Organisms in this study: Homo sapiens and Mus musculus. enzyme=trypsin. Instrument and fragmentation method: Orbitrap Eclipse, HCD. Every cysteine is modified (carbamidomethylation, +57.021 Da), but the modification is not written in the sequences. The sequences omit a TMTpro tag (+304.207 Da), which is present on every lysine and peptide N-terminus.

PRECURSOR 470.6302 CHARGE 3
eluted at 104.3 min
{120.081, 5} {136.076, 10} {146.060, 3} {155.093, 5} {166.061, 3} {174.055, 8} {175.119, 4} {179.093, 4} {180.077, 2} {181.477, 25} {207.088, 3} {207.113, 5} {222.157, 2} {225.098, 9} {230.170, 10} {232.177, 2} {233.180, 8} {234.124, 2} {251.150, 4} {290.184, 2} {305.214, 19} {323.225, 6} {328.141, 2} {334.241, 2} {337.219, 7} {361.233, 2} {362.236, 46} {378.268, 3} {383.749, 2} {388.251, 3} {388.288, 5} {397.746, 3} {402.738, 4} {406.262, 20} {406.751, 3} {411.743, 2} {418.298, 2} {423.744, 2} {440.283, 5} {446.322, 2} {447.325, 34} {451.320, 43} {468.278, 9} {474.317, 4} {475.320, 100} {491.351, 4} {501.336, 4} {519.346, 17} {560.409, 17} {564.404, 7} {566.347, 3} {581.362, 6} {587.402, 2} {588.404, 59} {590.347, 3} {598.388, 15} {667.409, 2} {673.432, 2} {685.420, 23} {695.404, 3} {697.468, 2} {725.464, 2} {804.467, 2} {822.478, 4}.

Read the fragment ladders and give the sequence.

Precursor m/z 470.6302 at 3+ works out to 1408.869 Da neutral mass.

From a start of water plus a proton (19.018), the y ions read from the C-terminal end:
y1 451.320: +432.302 = K(+304.21)
y2 598.388: +147.068 = F
y3 685.420: +87.032 = S
y4 822.478: +137.058 = H
Delta mass, final y ion to intact peptide (MH+): 587.40 = unidentified residues

Stepping through the b ions from the N-terminus, beginning from a proton (1.007):
b1 362.236: +361.229 = G with the terminal +304.21
b2 475.320: +113.084 = L/I
b3 588.404: +113.084 = L/I
b4 725.464: +137.060 = H
From: last b ion; to: whole peptide (MH+ - H2O); difference: 666.40 = unidentified residues

The peptide assignment is GLIHSFK, for which the calculated mass is 1408.869 Da. Telling L from I takes more than these masses.

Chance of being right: 0.99
Peak annotations:
451.320	y1
598.388	y2
685.420	y3
822.478	y4
411.743	y4++
362.236	b1
475.320	b2
588.404	b3
725.464	b4
406.751	b5++
581.362	y2-NH3
667.409	y3-H2O
804.467	y4-H2O
402.738	y4-H2O++
397.746	b5-H2O++
334.241	a1
447.325	a2
560.409	a3
697.468	a4
207.088	internal HS-H2O
225.098	internal HS
251.150	internal IH
120.081	imm(F)
305.214	intact tag